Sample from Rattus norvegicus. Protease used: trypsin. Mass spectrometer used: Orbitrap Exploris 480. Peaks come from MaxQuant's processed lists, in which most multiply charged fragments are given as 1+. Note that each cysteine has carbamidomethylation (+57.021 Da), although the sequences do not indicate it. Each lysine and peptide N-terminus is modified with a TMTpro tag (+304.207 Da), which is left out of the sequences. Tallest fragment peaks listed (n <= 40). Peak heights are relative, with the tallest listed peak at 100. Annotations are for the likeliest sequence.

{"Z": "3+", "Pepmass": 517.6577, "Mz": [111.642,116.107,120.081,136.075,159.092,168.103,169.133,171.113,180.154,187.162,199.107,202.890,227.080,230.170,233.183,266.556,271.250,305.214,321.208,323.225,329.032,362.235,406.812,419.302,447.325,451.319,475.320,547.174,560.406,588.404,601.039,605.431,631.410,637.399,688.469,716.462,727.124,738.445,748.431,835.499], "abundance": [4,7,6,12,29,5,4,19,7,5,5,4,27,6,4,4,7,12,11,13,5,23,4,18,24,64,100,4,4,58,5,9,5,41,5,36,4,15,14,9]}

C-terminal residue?
K (lysine).

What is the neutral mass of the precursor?
It comes to 1549.951 Da, via (m/z − 1.00728) × 3.

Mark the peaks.
159.09: imm. W, 171.11: int PT-CO, 199.11: int PT, 305.21: intact tag, 362.24: b1, 447.33: a2, 451.32: y1, 475.32: b2, 560.41: a3, 588.40: b3, 637.40: y2, 688.47: a4, 716.46: b4, 738.45: y3, 835.50: y4

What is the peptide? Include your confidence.
GILQPTWK
Confidence in the match: 99%

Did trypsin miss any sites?
None.

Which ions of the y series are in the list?
y1, y2, y3 and y4.

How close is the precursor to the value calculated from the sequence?
The m/z calculates to 517.6565, so the error is +2.3 ppm.